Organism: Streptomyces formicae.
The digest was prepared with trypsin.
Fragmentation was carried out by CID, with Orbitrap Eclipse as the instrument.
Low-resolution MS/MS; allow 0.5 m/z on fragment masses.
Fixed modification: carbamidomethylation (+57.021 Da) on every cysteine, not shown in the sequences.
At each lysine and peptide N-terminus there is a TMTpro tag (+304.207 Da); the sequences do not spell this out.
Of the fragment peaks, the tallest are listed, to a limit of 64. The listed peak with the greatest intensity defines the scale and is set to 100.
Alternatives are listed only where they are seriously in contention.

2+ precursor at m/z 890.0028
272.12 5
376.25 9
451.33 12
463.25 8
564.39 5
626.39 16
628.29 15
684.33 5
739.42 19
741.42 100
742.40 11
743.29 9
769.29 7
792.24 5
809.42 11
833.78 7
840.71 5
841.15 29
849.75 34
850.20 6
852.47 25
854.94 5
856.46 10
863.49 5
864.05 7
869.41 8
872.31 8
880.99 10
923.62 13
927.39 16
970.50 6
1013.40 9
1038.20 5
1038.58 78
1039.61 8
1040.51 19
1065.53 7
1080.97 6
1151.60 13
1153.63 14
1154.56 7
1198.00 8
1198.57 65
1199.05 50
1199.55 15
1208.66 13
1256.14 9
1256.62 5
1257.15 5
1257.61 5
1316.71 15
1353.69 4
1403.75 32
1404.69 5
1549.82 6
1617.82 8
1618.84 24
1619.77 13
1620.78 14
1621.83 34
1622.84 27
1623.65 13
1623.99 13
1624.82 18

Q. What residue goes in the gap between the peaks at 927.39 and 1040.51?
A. With a residue mass of 113.08, leucine or isoleucine (L/I) matches the gap of 113.12.

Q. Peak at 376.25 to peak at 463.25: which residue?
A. Delta = 87.00; match: serine (S) (residue mass 87.03).

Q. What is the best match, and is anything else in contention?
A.
1. ASYILADLGPEAVR - 0.99

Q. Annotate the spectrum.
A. 376.25 b1, 463.25 b2, 626.39 b3, 628.29 y6, 739.42 b4, 741.42 y7, 742.40 y7 13C, 852.47 b5, 856.46 y8, 880.99 p-H2O^2, 923.62 b6, 927.39 y9, 1038.58 b7, 1039.61 b7 13C, 1040.51 y10, 1151.60 b8, 1153.63 y11, 1154.56 y11 13C, 1208.66 b9, 1316.71 y12, 1403.75 y13, 1404.69 y13 13C

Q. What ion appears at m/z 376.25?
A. m/z 376.25 is assigned as b1, that is, the first residue (A), charge 1+.

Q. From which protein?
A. Octaprenyl-diphosphate synthase (KY5_4728, A0A291QE10), residues 129 to 142.